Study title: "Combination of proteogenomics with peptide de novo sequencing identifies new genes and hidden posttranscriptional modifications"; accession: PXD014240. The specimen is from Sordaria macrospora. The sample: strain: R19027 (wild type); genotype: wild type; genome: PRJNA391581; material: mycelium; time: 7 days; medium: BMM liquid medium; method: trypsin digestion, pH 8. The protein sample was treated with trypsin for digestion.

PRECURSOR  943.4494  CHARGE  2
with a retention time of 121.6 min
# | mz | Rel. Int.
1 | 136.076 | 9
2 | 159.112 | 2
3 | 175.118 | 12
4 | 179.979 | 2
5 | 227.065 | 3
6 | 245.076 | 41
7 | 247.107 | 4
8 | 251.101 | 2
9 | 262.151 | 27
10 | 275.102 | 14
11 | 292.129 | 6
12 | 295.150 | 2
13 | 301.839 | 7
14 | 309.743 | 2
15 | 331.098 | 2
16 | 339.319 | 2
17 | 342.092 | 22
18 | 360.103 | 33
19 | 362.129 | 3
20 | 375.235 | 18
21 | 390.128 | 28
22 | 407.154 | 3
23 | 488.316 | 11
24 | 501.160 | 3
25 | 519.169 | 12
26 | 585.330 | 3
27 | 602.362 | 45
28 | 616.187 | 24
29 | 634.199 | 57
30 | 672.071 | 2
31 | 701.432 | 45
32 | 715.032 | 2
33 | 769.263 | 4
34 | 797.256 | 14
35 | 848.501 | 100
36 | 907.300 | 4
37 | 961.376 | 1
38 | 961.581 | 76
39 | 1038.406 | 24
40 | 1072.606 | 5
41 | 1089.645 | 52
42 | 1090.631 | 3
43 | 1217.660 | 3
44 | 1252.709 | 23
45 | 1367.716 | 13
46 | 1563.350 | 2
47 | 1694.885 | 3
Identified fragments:
y1+: 175.118
y2+: 262.151
y3+: 375.235
y4+: 488.316
y5+: 602.362
y6+: 701.432
y7+: 848.501
y8+: 961.581
y9+: 1089.645
y10+: 1252.709
y11+: 1367.716
b2+: 275.102
b3+: 390.128
b4+: 519.169
b5+: 634.199
b6+: 797.256
b8+: 1038.406
y5-NH3+: 585.330
y9-NH3+: 1072.606
b4-H2O+: 501.160
b5-H2O+: 616.187
b7-H2O+: 907.300
a2+: 247.107
a3+: 362.129
a6+: 769.263
internal DE-H2O: 227.065
internal DE: 245.076
internal YQ: 292.129
internal DED-H2O: 342.092
internal DED: 360.103
internal DYQ: 407.154
imm(Y): 136.076
Peptide candidates:
#1 [Gln->pyro-Glu]-QYDEDYQLFVNLLSR (prob. 99%)
Elemental formula: C86H124N20O28 | Monoisotopic mass: 1884.8894 Da | Precursor error: -2.7 ppm | Intensity explained: 95% | Source protein: Histidine kinase group protein (SMACR_00215, A0A8S9A4P1) | Position in protein: 817-831 | Precursor neutral mass: 1884.884 Da